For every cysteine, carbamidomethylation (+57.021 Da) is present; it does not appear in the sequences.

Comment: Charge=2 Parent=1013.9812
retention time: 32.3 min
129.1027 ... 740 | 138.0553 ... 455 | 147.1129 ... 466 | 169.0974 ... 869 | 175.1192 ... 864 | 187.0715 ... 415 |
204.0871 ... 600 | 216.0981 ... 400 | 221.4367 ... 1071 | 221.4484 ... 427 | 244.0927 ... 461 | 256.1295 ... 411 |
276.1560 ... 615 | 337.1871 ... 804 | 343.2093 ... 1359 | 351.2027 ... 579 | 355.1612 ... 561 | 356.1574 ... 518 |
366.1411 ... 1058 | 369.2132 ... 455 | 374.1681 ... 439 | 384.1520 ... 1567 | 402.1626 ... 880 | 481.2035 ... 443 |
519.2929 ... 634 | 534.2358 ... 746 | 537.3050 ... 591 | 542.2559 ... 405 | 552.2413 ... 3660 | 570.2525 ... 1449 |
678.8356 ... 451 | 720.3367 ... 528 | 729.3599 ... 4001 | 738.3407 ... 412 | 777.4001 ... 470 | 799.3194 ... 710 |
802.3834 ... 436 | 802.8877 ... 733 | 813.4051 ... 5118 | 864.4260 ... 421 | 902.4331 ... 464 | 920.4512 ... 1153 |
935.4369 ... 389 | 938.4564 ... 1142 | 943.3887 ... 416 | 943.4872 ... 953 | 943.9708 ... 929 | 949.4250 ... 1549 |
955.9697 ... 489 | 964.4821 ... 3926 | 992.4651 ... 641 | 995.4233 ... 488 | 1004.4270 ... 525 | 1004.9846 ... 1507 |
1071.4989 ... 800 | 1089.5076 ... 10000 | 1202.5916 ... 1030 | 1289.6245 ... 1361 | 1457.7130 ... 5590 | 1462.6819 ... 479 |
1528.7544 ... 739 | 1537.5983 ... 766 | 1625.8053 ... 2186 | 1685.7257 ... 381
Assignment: GEGGTPAPASLPGGSKEEEEK
Certainty: 0.99
Modifications: none; Error: -0.6 ppm; Share of listed intensity explained: 70%; Species: Homo sapiens; Stretches of unproven order: G1-E2, G4-T5, P8-A9, P12-G13, G14-E17
Annotation: 147.1129 (y1), 276.1560 (y2), 534.2358 (y4), 935.4369 (y8), 1089.5076 (y10), 1202.5916 (y11), 1289.6245 (y12), 1457.7130 (y14), 729.3599 (y14++), 1528.7544 (y15), 1625.8053 (y16), 813.4051 (y16++), 187.0715 (b2), 244.0927 (b3), 402.1626 (b5), 570.2525 (b7), 738.3407 (b9), 938.4564 (b11), 129.1027 (y1-H2O), 1071.4989 (y10-H2O), 384.1520 (b5-H2O), 481.2035 (b6-H2O), 552.2413 (b7-H2O), 720.3367 (b9-H2O), 920.4512 (b11-H2O), 802.8877 (b18-H2O++), 216.0981 (a3), 374.1681 (a5), 542.2559 (a7), 1004.9846 (prec-H2O++), 169.0974 (internal PA), 256.1295 (internal GTP), 337.1871 (internal PAPA), 369.2132 (internal PASL), 537.3050 (internal PAPASL)

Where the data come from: Sample origin: Homo sapiens. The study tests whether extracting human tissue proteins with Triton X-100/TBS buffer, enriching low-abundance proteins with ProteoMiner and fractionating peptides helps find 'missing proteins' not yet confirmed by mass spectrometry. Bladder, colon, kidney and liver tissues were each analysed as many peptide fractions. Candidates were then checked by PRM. Recorded for this sample: material: bladder tissue; method: LC-MS/MS, Q Exactive HF. Proteolytic enzyme: trypsin. The fragments were produced by HCD.